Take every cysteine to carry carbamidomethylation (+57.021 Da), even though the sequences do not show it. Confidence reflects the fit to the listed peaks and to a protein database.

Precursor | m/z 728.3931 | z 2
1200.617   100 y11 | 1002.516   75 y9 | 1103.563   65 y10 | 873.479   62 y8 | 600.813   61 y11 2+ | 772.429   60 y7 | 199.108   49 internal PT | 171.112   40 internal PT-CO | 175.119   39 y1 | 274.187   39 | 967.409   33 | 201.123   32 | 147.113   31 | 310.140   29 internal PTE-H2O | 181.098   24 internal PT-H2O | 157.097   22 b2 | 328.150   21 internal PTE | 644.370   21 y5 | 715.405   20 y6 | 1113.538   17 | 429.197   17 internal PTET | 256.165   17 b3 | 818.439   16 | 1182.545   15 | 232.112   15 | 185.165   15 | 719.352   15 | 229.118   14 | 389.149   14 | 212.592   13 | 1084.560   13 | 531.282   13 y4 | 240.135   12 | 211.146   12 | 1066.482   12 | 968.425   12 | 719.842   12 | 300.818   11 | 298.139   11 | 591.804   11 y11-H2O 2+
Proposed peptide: VGVPTETGALT[Formyl]LNR 85%
Modifications: formylation on T11
Formula: C62H106N18O22
Monoisotopic mass: 1454.7729 Da
Mass error: -0.9 ppm
Intensity explained: 67%
Bonds covered: 10 of 13
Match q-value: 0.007
Source protein: 3-ketoacyl-CoA thiolase, mitochondrial (Acaa2, P13437)
Precursor neutral mass: 1454.772 Da
Residues whose order the peaks leave open: V1-G2, T11-N13

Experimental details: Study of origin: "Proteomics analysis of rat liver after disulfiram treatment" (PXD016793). Species: Rattus norvegicus. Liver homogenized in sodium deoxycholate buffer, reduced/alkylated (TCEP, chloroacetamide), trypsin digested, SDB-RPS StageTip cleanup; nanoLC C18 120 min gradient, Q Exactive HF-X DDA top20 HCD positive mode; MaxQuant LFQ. The sample: strain: Sprague-Dawley; material: liver; treatment: none (standard diet alone); dose: 0 mg/kg body weight; medium: standard diet; time: 12 weeks. The digestion used trypsin. Ions fragmented via HCD.